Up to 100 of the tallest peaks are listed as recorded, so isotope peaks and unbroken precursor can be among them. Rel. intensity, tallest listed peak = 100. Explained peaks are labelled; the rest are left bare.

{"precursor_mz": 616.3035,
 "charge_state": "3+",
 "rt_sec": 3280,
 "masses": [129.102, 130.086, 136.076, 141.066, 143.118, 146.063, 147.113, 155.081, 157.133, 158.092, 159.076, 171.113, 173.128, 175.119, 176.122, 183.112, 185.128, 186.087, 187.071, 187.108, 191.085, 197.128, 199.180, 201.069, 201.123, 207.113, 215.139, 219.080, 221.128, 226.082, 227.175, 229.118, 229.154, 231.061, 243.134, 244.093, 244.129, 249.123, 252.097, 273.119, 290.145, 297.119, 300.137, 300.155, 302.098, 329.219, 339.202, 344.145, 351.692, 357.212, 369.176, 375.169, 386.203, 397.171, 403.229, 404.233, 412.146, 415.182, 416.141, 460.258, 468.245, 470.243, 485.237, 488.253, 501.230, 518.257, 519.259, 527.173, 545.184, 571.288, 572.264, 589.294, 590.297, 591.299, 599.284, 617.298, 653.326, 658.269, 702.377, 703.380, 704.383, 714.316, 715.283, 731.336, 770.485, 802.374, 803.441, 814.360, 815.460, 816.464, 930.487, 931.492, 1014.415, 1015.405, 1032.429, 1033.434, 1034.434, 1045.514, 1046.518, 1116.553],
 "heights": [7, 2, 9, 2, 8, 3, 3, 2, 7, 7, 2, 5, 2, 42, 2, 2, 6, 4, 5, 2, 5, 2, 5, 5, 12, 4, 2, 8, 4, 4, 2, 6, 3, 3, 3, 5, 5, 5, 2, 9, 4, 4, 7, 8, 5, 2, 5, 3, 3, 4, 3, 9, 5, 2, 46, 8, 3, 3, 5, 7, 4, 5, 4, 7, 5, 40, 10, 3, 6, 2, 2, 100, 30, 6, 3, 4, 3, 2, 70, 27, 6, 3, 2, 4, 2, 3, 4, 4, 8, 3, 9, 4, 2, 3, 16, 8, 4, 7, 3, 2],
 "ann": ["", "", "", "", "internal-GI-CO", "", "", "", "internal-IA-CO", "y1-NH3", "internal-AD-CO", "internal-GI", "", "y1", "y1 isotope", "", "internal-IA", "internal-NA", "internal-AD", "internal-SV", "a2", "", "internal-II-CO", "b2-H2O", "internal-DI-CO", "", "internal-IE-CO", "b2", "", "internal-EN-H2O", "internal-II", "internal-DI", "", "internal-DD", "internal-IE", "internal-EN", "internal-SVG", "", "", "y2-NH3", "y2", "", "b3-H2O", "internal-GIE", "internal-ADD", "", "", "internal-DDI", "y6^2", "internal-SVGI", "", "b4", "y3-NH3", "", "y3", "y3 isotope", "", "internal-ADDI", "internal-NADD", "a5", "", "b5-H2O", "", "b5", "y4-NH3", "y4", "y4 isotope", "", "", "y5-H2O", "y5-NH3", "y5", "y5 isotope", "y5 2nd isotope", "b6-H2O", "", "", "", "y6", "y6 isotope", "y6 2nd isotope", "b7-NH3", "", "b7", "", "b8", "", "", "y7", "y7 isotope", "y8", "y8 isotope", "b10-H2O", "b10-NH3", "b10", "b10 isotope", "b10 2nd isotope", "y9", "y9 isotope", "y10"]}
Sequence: MSVGIENADDIIADLDR
Conf.: 99%
PTMs: none
Calculated monoisotopic mass: 1845.8778 Da
Error: +5.9 ppm
Bonds covered: 13 of 16
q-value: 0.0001
Protein: Cys/Met metabolism PLP-dependent enzyme (mccB, C7GD73)
Order not shown by the fragments: M1-S2, V3-G4, E6-N7

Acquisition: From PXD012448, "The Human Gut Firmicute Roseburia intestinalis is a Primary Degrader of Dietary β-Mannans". Organism of origin: Roseburia intestinalis L1-82. Experimental condition: strain: L1-82; genome: PRJNA30005; medium: YCFA with 0.5% glucose; time: mid-exponential phase. The proteins underwent trypsin digestion. The peptide ions were fragmented by HCD; the mass spectrometer was Q Exactive.